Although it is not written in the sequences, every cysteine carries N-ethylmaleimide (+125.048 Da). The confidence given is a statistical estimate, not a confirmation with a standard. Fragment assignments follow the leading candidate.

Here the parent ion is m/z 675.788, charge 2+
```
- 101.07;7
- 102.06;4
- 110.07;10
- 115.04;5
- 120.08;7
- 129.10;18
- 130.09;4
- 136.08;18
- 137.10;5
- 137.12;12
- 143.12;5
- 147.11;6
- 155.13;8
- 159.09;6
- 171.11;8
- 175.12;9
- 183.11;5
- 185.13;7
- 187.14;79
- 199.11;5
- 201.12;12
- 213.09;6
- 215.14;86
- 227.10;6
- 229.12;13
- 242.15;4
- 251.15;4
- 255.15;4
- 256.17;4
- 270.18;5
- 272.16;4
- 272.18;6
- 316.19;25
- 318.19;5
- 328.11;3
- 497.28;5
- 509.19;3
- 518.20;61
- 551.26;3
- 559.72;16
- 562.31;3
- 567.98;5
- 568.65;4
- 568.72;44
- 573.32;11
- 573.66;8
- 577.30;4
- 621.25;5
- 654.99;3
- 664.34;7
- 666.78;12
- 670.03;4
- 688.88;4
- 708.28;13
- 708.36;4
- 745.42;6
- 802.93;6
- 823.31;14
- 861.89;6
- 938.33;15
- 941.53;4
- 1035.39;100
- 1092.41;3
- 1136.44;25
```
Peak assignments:
* 175.12 = y1
* 621.25 = y4
* 708.28 = y5
* 823.31 = y6
* 938.33 = y7
* 1035.39 = y8
* 518.20 = y8++
* 1136.44 = y9
* 568.72 = y9++
* 215.14 = b2
* 316.19 = b3
* 509.19 = y8-H2O++
* 559.72 = y9-H2O++
* 187.14 = a2
* 666.78 = precursor-H2O++
* 171.11 = int(TP-CO)
* 199.11 = int(TP)
* 213.09 = int(PD)
* 328.11 = int(PDD)
Putative IDs:
#1 TLTPDDSSMCR (0.99)
Calculated monoisotopic mass: 1349.5592 Da
Cleavages seen: 7 of 10
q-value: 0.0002

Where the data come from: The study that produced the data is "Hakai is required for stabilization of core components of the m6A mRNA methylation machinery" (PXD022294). The biological source of the sample is Drosophila melanogaster. Recorded for this sample: strain: S2R+; material: cells; silac mix: Hakai knockdown (heavy) vs lacZ control knockdown (light), forward. The protease here was trypsin. Data were collected with HCD fragmentation on Q Exactive Plus.